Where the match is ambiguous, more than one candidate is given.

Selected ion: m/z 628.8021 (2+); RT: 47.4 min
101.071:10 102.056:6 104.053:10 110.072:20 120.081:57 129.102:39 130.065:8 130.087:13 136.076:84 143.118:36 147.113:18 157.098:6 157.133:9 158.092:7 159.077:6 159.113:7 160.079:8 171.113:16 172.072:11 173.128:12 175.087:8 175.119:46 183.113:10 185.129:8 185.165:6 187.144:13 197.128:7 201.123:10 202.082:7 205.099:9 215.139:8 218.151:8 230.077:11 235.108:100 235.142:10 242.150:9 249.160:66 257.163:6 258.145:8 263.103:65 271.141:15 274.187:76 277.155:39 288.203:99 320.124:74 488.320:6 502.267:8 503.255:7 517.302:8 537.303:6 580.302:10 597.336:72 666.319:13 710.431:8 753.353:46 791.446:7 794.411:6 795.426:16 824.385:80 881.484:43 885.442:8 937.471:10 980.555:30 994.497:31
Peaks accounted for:
  175.119 y1
  274.187 y2
  503.255 y4
  666.319 y5
  753.353 y6
  824.385 y7
  937.471 y8
  994.497 y9
  263.103 b2
  320.124 b3
  158.092 y1-NH3
  257.163 y2-NH3
  235.108 a2
  143.118 internal GL-CO
  157.133 internal LA-CO
  159.077 internal AS
  171.113 internal GL
  185.129 internal LA
  202.082 internal ND-CO
  205.099 internal FG
  230.077 internal ND
  242.150 internal GLA
  120.081 imm. F
  136.076 imm. Y
Rank 1: DFGLASYNDVR
Estimated probability: 99%
Modifications: none
Formula: C55H81N15O19
Matched intensity: 54%
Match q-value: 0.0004

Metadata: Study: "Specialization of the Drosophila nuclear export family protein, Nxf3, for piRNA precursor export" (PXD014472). Species: Drosophila melanogaster. Experimental condition: strain: w1118; material: ovary; genotype: wild type (control); time: 3-5 days old; treatment: Nxf3 immunoprecipitation; extract: anti-Nxf3 immunoprecipitate, on-bead trypsin digest. Proteolytic enzyme: trypsin. Instrument: Q Exactive HF (fragmentation by HCD).